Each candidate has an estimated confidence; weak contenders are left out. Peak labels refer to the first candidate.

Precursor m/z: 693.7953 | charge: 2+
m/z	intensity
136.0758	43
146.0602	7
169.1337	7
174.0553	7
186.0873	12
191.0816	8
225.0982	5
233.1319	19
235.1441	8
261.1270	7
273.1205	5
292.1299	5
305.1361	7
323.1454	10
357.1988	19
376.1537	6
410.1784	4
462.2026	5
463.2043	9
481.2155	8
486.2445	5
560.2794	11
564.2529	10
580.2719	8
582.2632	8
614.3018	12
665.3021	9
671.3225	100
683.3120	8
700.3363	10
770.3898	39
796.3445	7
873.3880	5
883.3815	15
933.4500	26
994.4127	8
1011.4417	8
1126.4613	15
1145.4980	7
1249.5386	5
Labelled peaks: 233.1319: a2+, 883.3815: y7+, 1126.4613: y9+, 1011.4417: y8+, 994.4127: y8-NH3+, 580.2719: y4+, 796.3445: y6+, 261.1270: b2+, 376.1537: b3+
Best match: M(+15.99)LDQSTDFEER [high]
Modifications: oxidation on M1
Molecular formula: C56H87N15O24S
Calculated mass: 1385.5769 Da
Backbone bonds with an ion: 5 of 10
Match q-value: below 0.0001
Protein: Smoothelin (SMTN, P53814)
Protein's organism: Homo sapiens
Measured neutral mass: 1385.576 Da
Residues the ladder does not order: M1-L2, T6-D7, F8-R11

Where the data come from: The sample was prepared from Homo sapiens. The study asks how a circular RNA from the TGF-β type II receptor gene, circTGFBR2(3-6), enhances TGF-β/SMAD signalling and EMT in breast cancer cells. To find its protein partners, MDA-MB-231 cell lysates were pulled down with a biotinylated probe against the circRNA back-splice junction or a LacZ control probe, and the captured proteins were identified by mass spectrometry. The deposited run is a single combined search result. Conditions of this sample: strain: MDA-MB-231; material: cell lysate; extract: RNA pull-down with biotinylated antisense probe, on-bead tryptic digest. Digestion: trypsin. The instrument in this experiment was Orbitrap Exploris 480; ions were fragmented by HCD.